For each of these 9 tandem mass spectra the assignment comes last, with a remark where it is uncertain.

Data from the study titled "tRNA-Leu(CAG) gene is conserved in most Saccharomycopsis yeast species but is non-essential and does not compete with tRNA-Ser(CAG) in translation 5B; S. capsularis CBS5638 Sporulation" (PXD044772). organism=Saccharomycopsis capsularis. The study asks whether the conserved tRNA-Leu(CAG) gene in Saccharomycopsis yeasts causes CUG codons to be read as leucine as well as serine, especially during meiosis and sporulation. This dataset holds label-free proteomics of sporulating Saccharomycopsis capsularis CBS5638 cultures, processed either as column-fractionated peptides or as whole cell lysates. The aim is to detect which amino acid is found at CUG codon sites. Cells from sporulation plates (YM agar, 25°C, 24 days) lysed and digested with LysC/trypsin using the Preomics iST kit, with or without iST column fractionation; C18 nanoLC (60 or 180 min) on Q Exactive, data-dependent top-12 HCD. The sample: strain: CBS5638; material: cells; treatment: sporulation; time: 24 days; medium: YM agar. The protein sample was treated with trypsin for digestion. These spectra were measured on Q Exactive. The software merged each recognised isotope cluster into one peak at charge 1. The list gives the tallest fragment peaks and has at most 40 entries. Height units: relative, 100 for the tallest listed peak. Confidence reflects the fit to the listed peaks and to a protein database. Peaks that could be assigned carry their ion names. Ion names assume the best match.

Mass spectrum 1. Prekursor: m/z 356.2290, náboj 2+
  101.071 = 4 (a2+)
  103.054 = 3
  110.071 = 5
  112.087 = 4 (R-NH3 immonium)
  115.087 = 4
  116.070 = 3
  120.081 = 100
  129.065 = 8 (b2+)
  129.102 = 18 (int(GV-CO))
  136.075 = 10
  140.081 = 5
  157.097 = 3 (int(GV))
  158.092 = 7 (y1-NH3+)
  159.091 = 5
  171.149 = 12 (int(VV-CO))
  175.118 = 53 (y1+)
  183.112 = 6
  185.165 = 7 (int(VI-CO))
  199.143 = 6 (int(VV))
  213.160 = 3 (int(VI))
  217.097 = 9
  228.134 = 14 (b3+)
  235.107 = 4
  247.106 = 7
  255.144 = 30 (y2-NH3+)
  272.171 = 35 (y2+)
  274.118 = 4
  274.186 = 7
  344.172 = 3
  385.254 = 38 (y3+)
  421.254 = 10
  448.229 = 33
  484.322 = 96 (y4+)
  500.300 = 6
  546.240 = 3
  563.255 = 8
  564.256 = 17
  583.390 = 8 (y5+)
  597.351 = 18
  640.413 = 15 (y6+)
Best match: AGVVIPR
Confidence in the match: strong, 95%

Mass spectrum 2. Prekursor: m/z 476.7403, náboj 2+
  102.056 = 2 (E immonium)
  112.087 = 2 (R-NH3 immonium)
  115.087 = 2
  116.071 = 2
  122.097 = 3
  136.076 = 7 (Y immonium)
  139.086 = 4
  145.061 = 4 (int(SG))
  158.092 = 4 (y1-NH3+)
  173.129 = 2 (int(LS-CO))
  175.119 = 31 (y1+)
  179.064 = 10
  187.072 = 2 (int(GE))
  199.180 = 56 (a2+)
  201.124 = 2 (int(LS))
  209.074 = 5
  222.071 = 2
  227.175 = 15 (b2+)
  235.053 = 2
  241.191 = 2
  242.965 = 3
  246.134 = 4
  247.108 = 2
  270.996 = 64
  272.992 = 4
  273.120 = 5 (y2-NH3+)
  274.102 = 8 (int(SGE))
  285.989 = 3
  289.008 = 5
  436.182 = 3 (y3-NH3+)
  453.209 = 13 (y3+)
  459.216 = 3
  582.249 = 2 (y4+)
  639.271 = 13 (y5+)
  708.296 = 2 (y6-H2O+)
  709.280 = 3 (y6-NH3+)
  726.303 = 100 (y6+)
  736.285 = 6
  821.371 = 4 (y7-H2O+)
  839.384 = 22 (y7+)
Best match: ILSGEYDR
Confidence in the match: very strong, 98%

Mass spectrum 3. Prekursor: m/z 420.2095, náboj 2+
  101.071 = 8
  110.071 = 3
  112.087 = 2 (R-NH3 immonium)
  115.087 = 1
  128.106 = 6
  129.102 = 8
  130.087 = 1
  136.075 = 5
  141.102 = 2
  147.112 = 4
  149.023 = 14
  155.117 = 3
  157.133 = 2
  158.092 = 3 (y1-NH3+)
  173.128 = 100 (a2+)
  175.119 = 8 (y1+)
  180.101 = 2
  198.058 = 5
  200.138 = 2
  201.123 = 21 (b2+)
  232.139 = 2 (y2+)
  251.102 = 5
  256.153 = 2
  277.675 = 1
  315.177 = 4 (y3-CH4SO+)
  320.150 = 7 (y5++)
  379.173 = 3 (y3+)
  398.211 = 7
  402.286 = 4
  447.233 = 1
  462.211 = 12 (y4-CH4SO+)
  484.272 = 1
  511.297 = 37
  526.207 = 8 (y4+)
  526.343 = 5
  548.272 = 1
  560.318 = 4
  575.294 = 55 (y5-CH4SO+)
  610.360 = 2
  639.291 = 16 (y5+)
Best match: TVLM[+15.9949]M[+15.9949]GR
Confidence in the match: strong, 85%

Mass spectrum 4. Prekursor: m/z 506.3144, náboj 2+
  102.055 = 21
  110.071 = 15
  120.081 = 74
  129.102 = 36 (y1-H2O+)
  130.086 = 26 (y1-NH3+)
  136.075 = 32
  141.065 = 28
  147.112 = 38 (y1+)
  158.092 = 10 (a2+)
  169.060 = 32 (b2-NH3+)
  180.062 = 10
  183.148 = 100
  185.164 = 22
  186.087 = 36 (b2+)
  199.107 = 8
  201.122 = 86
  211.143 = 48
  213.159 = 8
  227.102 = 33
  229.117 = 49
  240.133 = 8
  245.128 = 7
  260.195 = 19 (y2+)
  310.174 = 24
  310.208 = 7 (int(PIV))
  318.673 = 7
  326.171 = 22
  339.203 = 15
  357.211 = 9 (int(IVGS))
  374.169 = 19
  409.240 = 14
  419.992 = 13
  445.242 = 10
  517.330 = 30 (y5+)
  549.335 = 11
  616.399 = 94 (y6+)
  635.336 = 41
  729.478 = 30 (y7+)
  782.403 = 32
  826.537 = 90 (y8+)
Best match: ANPIVGSIIK
Confidence in the match: strong, 95%

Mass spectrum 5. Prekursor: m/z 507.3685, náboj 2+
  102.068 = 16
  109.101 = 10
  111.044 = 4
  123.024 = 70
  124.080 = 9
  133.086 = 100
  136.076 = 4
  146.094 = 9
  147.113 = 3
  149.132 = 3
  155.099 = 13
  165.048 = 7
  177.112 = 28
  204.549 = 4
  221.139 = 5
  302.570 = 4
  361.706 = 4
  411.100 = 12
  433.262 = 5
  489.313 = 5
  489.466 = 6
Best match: no peptide assigned

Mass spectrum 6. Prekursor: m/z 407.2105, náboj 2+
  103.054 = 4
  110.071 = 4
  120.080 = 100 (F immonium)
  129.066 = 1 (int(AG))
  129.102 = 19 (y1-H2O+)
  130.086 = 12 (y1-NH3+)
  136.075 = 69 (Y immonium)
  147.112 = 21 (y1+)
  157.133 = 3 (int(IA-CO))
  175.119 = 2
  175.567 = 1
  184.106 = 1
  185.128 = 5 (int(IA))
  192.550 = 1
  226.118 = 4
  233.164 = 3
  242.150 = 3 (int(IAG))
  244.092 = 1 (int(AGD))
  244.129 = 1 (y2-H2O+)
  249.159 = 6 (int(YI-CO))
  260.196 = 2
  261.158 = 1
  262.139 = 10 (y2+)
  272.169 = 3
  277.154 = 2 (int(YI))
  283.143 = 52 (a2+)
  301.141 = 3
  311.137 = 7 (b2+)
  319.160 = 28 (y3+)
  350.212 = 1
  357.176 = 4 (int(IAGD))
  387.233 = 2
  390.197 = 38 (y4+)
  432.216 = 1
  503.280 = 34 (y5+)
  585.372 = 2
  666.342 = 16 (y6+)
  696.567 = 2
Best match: FYIAGDK
Confidence in the match: strong, 95%

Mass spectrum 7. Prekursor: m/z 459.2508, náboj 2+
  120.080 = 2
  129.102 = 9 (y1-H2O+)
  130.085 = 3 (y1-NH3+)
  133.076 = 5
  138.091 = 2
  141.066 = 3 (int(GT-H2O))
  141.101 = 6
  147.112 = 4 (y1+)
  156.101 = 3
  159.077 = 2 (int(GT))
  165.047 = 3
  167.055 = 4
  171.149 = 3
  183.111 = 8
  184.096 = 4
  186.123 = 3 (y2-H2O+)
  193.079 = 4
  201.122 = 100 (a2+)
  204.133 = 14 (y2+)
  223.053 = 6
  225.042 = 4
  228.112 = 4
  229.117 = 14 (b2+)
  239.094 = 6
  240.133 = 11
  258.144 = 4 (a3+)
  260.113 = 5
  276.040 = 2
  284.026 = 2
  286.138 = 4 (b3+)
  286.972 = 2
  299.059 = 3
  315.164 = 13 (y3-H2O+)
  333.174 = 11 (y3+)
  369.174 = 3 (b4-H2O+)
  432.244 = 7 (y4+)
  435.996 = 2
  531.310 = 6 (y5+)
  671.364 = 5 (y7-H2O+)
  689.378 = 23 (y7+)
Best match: DLGTVVEGK
Confidence in the match: very strong, 99%

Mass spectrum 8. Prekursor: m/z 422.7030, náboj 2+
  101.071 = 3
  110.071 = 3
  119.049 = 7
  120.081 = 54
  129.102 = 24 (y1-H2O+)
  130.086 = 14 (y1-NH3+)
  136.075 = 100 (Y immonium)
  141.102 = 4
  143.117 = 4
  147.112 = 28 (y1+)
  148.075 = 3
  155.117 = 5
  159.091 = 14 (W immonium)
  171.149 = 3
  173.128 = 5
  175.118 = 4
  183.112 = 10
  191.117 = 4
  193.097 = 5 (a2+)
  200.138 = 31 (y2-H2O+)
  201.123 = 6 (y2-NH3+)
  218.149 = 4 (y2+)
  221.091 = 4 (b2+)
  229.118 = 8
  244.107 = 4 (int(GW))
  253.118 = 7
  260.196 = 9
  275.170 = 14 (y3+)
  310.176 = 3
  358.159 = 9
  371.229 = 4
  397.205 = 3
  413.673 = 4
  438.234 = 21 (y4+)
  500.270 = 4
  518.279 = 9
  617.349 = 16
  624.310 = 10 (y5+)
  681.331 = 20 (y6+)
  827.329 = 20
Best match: YGWYGAK
Confidence in the match: strong, 95%

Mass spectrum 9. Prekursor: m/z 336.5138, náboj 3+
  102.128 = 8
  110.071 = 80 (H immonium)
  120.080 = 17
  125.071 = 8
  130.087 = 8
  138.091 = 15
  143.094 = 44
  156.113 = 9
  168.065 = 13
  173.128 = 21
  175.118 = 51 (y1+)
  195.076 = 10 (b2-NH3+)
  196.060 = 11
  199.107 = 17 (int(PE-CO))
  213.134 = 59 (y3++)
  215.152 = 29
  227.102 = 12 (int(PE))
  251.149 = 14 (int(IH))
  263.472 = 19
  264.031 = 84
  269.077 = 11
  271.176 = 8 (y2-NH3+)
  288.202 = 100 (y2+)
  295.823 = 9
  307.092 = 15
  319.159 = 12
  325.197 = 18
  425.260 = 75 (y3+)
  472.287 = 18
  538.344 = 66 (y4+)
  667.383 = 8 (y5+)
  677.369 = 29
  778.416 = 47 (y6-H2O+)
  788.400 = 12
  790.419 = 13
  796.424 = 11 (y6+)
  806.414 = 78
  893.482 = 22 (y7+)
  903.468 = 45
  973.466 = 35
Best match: NPEEIHLR
Confidence in the match: very strong, 99%